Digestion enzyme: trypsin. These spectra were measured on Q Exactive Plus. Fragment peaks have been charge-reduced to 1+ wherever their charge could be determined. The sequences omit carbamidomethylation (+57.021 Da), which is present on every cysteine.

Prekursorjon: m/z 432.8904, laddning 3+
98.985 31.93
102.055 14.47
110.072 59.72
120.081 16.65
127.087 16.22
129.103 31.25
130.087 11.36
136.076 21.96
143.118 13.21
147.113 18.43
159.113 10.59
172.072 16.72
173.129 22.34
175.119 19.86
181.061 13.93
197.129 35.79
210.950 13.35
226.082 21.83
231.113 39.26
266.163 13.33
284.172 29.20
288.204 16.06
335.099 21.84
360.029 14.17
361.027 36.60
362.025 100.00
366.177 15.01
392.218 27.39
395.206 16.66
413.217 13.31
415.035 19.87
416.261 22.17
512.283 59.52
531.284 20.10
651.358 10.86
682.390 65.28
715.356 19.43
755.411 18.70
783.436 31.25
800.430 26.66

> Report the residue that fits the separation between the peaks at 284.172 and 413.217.
Subtraction gives 129.045, which matches the residue mass of glutamate (E) (129.043).

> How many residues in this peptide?
It has 12 residues.

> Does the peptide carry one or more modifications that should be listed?
Negative.

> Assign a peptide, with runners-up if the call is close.
ENGNVTGIVEHK (confidence 0.99)

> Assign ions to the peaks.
[(102.055, "a1"), (110.072, "immonium H"), (129.103, "y1-H2O"), (130.087, "y1-NH3"), (147.113, "y1"), (226.082, "b2-H2O"), (266.163, "y2-H2O"), (284.172, "y2"), (366.177, "internal VEH"), (392.218, "y7(2+)"), (395.206, "y3-H2O"), (413.217, "y3"), (512.283, "y4"), (682.390, "y6"), (783.436, "y7")]

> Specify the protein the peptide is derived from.
Bifunctional protein GlmU (glmU, A0A2T4Y658), residues 145 to 156 (shared; other genes: 1).

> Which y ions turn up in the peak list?
y1, y2, y3, y4, y6 and y7.

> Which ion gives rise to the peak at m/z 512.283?
Peak m/z 512.283 -> y4: the last 4 residues (VEHK), charge 1+.